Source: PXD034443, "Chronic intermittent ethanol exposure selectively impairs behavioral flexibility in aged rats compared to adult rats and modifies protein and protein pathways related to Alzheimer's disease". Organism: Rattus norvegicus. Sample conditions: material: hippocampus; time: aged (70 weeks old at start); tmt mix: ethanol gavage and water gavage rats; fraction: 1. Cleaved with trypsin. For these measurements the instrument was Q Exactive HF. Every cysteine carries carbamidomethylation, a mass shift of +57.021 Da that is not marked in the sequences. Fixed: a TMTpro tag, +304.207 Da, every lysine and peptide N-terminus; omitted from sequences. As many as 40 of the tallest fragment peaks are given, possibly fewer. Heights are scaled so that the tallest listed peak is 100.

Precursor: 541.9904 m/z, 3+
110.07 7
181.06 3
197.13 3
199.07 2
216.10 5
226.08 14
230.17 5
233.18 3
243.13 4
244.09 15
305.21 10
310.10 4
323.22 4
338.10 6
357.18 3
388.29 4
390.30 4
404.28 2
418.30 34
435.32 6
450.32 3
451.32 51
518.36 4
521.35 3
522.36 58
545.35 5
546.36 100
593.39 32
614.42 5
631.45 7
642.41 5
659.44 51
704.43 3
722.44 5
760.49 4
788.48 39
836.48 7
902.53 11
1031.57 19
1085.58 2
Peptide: LQIENEAAK
Confidence: 0.99
Close rivals: none found
Molecular formula: C59[13C]14H124N14[15N]4O22
Monoisotopic mass: 1622.9489 Da
Error: +0.3 ppm
Explained intensity: 88%
Bonds covered: 8 of 8
Source protein: Kinesin heavy chain isoform 5C (Kif5c, P56536)
Location: 472-480
Organism: Rattus norvegicus
Precursor neutral mass: 1622.949 Da
Labelled peaks: y1 451.32, y2 522.36, y3 593.39, y4 722.44, y5 836.48, b1 418.30, b2 546.36, b3 659.44, b4 788.48, b5 902.53, b6 1031.57, y4-H2O 704.43, b3-NH3 642.41, b7-NH3 1085.58, a1 390.30, a2 518.36, a3 631.45, a4 760.49, int. EN-CO 216.10, int. EN-H2O 226.08, int. IE 243.13, int. EN 244.09, int. IEN 357.18, tag ion 305.21